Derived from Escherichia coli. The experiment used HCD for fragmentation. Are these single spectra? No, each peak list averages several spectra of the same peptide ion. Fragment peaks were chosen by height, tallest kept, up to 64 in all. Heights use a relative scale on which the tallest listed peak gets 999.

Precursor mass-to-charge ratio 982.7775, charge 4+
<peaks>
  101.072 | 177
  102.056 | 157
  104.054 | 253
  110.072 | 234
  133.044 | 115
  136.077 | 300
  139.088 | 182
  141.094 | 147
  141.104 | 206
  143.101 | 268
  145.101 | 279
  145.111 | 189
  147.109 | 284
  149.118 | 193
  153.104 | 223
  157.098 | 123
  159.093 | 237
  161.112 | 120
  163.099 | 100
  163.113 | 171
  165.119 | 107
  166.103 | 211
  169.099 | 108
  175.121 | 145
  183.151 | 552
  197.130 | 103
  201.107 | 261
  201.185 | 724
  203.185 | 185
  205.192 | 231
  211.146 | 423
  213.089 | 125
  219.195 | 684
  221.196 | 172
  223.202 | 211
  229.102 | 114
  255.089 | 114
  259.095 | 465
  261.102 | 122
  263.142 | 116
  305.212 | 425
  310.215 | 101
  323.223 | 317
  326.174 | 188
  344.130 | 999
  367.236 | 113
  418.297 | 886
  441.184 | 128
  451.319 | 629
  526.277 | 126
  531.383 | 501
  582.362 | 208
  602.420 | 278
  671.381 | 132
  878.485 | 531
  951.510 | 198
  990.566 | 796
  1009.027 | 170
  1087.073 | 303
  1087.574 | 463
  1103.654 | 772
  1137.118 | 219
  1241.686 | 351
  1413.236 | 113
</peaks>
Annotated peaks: 451.32 [y1], 582.36 [y2], 671.38 [y8^2], 951.51 [y13^2], 1009.03 [y14^2], 1087.07 [y16^2], 1241.69 [y19^2], 1413.24 [y22^2], 418.30 [b1], 531.38 [b2], 602.42 [b3], 990.57 [b6], 1103.65 [b7], 310.22 [internal-PIV], 326.17 [internal-DPI], 344.13 [internal-PMD], 367.24 [internal-PIVG], 441.18 [internal-PMDP], 101.07 [Imm-Q], 102.06 [Imm-E], 104.05 [Imm-M], 133.04 [Imm-C(cam)], 305.21 [intact tag], 1087.57 [y16^2 iso1]
Assignment: [iTRAQ8plex]-IIAC[Carbamidomethyl]DLLPMDPIVGVDFLQGDFRDELVMK[iTRAQ8plex]
Confidence: 90%
Cleavages seen: 12 of 28
Taxon: Escherichia coli
Stretches of unproven order: C4-L6, P8-D10, P11-V13, G14-V15, F17-D21, F22-V27